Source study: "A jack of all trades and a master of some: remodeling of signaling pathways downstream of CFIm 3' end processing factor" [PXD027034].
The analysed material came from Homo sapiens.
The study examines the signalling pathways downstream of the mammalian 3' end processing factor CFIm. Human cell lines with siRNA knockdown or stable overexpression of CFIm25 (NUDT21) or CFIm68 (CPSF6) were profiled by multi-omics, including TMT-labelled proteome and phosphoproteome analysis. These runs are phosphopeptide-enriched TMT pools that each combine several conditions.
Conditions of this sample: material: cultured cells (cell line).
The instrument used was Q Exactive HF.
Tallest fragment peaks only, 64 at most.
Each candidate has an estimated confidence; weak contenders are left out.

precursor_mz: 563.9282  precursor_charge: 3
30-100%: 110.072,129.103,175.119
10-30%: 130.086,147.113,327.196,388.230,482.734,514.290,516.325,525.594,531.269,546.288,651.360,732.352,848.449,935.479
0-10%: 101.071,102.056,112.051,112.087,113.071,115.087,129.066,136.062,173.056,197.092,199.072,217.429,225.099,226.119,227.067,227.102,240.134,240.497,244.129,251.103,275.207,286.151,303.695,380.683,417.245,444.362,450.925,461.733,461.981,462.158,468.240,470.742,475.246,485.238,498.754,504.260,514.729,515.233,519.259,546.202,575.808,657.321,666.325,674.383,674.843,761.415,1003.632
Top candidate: KDS[Phospho]ESKSSSKELER
Estimated confidence: 85%
Alternative assignments: KDSES[Phospho]KSSSKELER (confidence 15%)
These differ only in where the modification sits.
Modifications: phosphorylation on S3 | Calculated mass: 1688.7618 Da | Share of listed intensity explained: 31% | Cleavages seen: 9 of 13 | Taxon: Homo sapiens | Order not fixed by the main ion series: K1-D2, S3-E4, S5-K6, L12-E13
Interpreted peaks for the leading candidate: 175.12 = y1; 417.25 = y3; 546.29 = y4; 674.38 = y5; 761.42 = y6; 848.45 = y7; 935.48 = y8; 468.24 = y8²⁺; 575.81 = y10²⁺; 244.13 = b2; 286.15 = y2-H2O; 674.84 = y12-H3PO4²⁺; 732.35 = y13-H3PO4²⁺; 226.12 = b2-H2O; 227.10 = b2-NH3; 657.32 = b6-H3PO4; 531.27 = parent-H3PO4³⁺; 102.06 = immonium E; 112.09 = immonium R-NH3